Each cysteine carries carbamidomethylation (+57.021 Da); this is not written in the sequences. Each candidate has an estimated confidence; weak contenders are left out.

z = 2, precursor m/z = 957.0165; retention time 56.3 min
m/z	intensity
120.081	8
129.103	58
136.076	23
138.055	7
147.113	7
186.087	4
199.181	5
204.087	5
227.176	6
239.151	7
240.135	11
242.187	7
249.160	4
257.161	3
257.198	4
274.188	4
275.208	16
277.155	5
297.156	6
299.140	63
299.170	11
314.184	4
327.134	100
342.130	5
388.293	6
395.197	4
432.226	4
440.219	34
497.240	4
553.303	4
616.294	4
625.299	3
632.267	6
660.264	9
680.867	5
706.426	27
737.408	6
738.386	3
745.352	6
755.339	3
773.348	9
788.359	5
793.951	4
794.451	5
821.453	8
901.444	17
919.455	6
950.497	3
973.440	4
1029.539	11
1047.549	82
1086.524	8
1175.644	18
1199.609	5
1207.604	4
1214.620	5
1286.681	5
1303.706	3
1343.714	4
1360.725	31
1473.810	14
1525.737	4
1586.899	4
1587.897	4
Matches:
1) YYILGQKPEDGGGFLKK - 0.99
Mods: none
Molecular formula: C90H137N21O25
Mass error: +4.7 ppm
Share of listed intensity explained: 81%
Backbone bonds with an ion: 12 of 16
Cleavage: one end was not made by the enzyme
Residues whose order the peaks leave open: G11-F14
Assignments:
m/z 327.134: b2
m/z 1047.549: y10
m/z 299.140: a2
m/z 129.103: y1-18
m/z 440.219: b3
m/z 1360.725: y13
m/z 706.426: y7
m/z 136.076: imm(Y)
m/z 1175.644: y11
m/z 275.208: y2
m/z 1473.810: y14
m/z 1029.539: y10-18
m/z 299.170: int(LGQ)
m/z 120.081: imm(F)
m/z 821.453: y8
m/z 242.187: int(LK)
m/z 147.113: y1
m/z 737.408: y14(2+)
m/z 227.176: int(IL)
m/z 388.293: y3
m/z 1286.681: y12-17
m/z 794.451: y15(2+) iso1
m/z 342.130: int(PED)
m/z 277.155: int(YI)
m/z 199.181: int(IL-28)
m/z 680.867: y13(2+)
m/z 186.087: int(GQ)
m/z 793.951: y15(2+)
m/z 553.303: b4
m/z 1587.897: y15 iso1
m/z 1207.604: b10
m/z 257.198: y2-18
m/z 1525.737: b14
m/z 314.184: int(GQK)
m/z 249.160: int(YI-28)
m/z 1586.899: y15
m/z 257.161: int(QK)
m/z 950.497: y9
m/z 738.386: b6
m/z 1303.706: y12

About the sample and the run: enzyme=trypsin. Spectra from Orbitrap Fusion Lumos, fragmentation method HCD.